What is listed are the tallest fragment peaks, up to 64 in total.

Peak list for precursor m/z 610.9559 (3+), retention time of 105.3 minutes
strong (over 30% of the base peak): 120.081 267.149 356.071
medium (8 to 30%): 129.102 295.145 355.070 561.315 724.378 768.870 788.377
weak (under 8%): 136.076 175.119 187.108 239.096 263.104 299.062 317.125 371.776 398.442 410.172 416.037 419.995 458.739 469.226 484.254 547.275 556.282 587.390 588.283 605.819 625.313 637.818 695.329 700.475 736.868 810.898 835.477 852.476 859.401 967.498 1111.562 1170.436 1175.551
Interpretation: FFFDVGSN[+0.9840]KYGVFM[+15.9949]R (95%)
Modifications: deamidation on N8 and oxidation on M14; Theoretical neutral mass: 1829.8447 Da; Precursor error: +0.6 ppm; Backbone bonds with an ion: 9 of 14; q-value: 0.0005
Fragment matches: 120.081 [Imm-F], 267.149 [a(2)], 788.377 [y(6)], 724.378 [y(6)-64], 295.145 [b(2)], 768.870 [y(13)(2+)], 561.315 [y(5)-64], 263.104 [int FD], 625.313 [y(5)], 695.329 [y(12)(2+)], 736.868 [y(13)-64(2+)], 605.819 [y(11)-64(2+)], 967.498 [y(8)-64], 637.818 [y(11)(2+)], 556.282 [y(10)-64(2+)], 136.076 [Imm-Y], 588.283 [y(10)(2+)], 175.119 [y(1)], 1111.562 [y(10)-64], 852.476 [y(7)-64], 469.226 [y(3)], 410.172 [int FFD], 458.739 [y(7)(2+)], 1175.551 [y(10)]

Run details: The sample material stems from Homo sapiens. Recorded for this sample: strain: MDA-MB-231; material: cell lysate; extract: RNA pull-down with biotinylated antisense probe, on-bead tryptic digest. The digest was prepared with trypsin. MS instrument: Orbitrap Exploris 480 | fragmentation: HCD.